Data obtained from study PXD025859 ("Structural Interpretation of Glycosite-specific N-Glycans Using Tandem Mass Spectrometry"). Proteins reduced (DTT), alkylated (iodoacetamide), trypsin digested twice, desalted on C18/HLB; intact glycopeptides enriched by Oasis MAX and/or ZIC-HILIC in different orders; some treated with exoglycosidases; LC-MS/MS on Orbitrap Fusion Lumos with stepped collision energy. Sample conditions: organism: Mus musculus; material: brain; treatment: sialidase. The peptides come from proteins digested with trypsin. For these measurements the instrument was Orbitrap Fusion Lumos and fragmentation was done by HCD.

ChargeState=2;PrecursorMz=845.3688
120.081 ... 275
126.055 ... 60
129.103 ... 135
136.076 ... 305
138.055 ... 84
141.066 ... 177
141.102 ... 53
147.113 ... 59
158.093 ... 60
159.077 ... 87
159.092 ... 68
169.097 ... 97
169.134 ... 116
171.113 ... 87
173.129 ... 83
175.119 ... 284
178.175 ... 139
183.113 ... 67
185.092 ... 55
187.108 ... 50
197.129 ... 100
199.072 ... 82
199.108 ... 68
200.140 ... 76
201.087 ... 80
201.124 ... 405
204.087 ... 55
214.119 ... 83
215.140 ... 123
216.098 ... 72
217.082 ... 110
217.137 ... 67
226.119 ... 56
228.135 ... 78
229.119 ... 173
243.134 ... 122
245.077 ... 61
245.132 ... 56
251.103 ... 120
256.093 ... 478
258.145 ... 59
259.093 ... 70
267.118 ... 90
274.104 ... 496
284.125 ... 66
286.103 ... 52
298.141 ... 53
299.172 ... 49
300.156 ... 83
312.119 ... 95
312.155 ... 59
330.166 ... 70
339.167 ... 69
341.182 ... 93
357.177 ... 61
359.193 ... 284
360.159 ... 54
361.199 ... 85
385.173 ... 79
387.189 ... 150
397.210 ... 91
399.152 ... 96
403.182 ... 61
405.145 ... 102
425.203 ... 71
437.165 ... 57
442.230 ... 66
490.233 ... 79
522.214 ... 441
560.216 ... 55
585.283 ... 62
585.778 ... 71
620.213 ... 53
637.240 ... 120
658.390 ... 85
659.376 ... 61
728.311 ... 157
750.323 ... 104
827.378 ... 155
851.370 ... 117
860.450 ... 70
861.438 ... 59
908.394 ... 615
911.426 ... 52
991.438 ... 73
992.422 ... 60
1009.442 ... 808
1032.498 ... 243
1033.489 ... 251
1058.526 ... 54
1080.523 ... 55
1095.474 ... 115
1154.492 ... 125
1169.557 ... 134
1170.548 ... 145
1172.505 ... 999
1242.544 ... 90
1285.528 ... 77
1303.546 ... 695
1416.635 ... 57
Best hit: unidentified
Precursor neutral mass: 1688.723 Da